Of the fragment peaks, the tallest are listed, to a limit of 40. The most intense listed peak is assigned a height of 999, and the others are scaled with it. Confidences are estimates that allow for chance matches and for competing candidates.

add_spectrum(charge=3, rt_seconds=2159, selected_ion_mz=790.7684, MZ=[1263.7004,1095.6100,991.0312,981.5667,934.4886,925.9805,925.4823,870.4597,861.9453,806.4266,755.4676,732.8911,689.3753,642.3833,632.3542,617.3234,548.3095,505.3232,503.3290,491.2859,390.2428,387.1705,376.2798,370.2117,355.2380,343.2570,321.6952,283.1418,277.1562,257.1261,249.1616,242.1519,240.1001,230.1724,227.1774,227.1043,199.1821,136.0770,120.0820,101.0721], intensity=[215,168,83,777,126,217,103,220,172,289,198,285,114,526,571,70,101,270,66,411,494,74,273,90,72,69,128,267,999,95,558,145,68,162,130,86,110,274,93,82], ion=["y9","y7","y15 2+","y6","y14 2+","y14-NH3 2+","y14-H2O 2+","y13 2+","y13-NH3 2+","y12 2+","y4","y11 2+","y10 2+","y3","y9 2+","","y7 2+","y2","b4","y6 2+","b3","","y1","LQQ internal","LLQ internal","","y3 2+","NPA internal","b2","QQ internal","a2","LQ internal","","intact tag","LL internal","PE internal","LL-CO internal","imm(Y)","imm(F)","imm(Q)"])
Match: YLLLQQFSNPANPEIHEK(+229.16) [very high, 99%]
Monoisotopic mass: 2369.2582 Da | Mass error: +10.6 ppm | Cleavages seen: 14 of 17 | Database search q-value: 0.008

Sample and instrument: A single TMT-labelled proteomics run of an Erwinia sample, apparently testing acquisition settings (Top10 HCD, isolation width 2, stepped collision energy 45, 60 min gradient). The protease used was trypsin. Dissociation method: HCD.